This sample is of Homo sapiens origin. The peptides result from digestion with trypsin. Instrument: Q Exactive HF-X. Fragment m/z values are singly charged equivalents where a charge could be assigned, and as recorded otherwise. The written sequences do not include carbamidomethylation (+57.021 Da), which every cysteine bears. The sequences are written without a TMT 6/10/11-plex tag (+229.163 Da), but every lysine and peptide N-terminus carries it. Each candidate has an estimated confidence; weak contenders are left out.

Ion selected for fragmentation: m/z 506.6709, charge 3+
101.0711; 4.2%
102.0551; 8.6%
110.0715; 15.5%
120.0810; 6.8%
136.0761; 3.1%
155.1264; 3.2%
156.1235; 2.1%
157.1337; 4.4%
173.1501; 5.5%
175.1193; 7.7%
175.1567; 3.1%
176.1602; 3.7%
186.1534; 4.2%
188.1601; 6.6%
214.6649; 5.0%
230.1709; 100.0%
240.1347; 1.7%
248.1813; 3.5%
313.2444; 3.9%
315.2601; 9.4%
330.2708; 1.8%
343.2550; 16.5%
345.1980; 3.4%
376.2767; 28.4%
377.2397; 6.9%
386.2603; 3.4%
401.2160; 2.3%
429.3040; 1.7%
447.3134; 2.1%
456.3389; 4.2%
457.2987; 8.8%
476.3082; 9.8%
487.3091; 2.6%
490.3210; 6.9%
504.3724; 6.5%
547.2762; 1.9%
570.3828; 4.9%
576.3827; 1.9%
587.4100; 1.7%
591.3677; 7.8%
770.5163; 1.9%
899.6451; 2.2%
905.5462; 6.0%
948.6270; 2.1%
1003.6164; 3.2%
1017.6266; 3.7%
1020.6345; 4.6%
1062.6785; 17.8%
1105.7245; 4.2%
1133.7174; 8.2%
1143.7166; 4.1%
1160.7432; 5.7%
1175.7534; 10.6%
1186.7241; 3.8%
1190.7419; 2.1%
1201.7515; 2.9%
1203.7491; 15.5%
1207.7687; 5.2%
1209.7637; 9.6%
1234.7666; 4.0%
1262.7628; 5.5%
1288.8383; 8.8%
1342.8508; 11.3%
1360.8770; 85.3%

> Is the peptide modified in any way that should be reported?
No.

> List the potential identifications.
LLNKTNK - very high, 99%

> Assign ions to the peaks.
intact tag 230.17
a(1) 315.26
b(1) 343.26
y(1) 376.28
b(2) 456.34
y(2) 490.32
b(3) 570.38
y(3) 591.37
y(4) 948.63
y(5) 1062.68
y(6) 1175.75